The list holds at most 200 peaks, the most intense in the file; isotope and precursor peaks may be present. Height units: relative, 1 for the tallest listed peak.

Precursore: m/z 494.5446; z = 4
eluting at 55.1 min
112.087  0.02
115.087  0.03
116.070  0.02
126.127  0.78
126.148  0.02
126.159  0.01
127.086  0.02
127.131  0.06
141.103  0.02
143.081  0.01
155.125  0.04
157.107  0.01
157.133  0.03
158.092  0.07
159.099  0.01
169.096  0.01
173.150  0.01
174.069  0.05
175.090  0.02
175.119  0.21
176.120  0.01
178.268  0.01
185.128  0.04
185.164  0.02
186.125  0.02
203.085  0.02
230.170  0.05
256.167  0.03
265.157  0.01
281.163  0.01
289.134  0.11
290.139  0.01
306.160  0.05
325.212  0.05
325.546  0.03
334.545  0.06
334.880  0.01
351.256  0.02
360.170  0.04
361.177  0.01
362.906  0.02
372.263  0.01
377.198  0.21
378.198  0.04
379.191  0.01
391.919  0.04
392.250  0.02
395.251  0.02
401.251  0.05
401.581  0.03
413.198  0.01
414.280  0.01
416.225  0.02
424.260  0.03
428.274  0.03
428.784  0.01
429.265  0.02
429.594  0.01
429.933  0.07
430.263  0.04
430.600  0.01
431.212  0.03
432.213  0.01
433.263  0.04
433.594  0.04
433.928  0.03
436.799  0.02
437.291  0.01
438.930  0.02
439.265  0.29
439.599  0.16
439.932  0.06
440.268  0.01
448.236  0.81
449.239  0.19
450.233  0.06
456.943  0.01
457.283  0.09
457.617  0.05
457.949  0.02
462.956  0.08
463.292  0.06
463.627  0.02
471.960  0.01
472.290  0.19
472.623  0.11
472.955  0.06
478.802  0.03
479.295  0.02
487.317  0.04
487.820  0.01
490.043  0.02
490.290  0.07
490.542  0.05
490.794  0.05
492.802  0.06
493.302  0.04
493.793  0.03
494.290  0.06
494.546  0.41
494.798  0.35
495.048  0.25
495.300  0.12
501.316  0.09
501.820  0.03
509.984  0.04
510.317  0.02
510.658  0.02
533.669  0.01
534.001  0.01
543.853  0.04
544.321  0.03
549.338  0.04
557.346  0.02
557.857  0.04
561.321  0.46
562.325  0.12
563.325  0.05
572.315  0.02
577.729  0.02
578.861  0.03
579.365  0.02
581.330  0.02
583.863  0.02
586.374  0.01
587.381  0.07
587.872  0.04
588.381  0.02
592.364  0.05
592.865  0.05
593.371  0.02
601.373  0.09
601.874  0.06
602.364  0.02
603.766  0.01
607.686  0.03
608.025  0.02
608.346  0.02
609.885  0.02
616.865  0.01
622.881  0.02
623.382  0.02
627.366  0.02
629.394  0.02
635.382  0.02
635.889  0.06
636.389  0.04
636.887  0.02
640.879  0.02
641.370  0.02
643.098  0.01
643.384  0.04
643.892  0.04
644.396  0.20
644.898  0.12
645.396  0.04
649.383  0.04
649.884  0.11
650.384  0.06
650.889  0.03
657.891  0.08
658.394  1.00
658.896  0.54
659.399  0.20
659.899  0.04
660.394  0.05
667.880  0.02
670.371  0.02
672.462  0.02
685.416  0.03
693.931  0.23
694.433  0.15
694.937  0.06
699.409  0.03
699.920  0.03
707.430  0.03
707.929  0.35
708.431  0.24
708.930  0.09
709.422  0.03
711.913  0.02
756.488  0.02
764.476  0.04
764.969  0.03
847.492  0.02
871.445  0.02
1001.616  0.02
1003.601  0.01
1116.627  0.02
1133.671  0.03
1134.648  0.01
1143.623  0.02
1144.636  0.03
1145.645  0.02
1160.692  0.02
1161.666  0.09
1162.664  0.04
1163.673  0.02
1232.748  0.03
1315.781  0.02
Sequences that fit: {"[TMT6plex]-K[TMT6plex]REELSNVLAAMR": "confident"}
Chemical formula: C79[13C]8H153N23[15N]2O24S; Theoretical neutral mass: 1974.1450 Da; Precursor error: +2.2 ppm; Explained intensity: 71%
Ion assignments: 658.394 -> b7 2+, 448.236 -> y4, 126.127 -> reporter ion, 658.896 -> b7 2+ M+1, 561.321 -> y5, 494.546 -> precursor 4+, 494.798 -> precursor 4+ M+1, 707.929 -> b8 2+, 439.265 -> b7 3+, 495.048 -> precursor 4+ M+2, 708.431 -> b8 2+ M+1, 377.198 -> y3, 175.119 -> y1, 659.399 -> b7 2+ M+2, 472.290 -> b8 3+, 449.239 -> y4 M+1, 439.599 -> b7 3+ M+1, 495.300 -> precursor 4+ M+3, 562.325 -> y5 M+1, 649.884 -> b7-NH3 2+, 289.134 -> y2-NH3, 472.623 -> b8 3+ M+1, 601.373 -> b6 2+, 708.930 -> b8 2+ M+2, 501.316 -> b4 2+, 158.092 -> y1-NH3, 490.290 -> precursor-NH3 4+, 334.545 -> b4 3+, 601.874 -> b6 2+ M+1, 650.384 -> b7-NH3 2+ M+1, 439.932 -> b7 3+ M+2, 472.955 -> b8 3+ M+2, 492.802 -> b4-NH3 2+, 127.131 -> reporter ion, 592.865 -> b6-NH3 2+, 306.160 -> y2, 563.325 -> y5 M+2, 592.364 -> b6-H2O 2+, 401.251 -> b6 3+, 230.170 -> intact tag, 660.394 -> y6, 490.542 -> precursor-NH3 4+ M+1, 490.794 -> precursor-NH3 4+ M+2, 360.170 -> y3-NH3, 649.383 -> b7-H2O 2+, 185.128 -> int. LA, 493.302 -> b4-NH3 2+ M+1, 764.476 -> b9 2+, 557.857 -> b5 2+, 659.899 -> b7 2+ M+3, 378.198 -> y3 M+1, 549.338 -> b5-NH3 2+, 509.984 -> b9 3+, 501.820 -> b4 2+ M+1, 431.212 -> y4-NH3, 428.274 -> b3-NH3 2+, 256.167 -> int. LAA, 115.087 -> int. AA-CO, 650.889 -> b7-NH3 2+ M+2, 157.133 -> int. LA-CO, 699.409 -> b8-NH3 2+, 175.090 -> int. AM-CO, 1001.616 -> b4, 510.317 -> b9 3+ M+1, 490.043 -> precursor-H2O 4+, 557.346 -> b11 3+, 203.085 -> int. AM, 112.087 -> immonium R-NH3, 593.371 -> b6-NH3 2+ M+1, 1315.781 -> b7, 534.001 -> b10 3+ M+1, 440.268 -> b7 3+ M+3, 334.880 -> b4 3+ M+1, 281.163 -> y5 2+, 533.669 -> b10 3+, 432.213 -> y4-NH3 M+1, 290.139 -> y2-NH3 M+1, 143.081 -> int. AA, 361.177 -> y3-NH3 M+1, 176.120 -> y1 M+1

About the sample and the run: The study's record names Homo sapiens and Rattus norvegicus. The protease here was Arg-C. These are HCD spectra acquired on Orbitrap Fusion Lumos.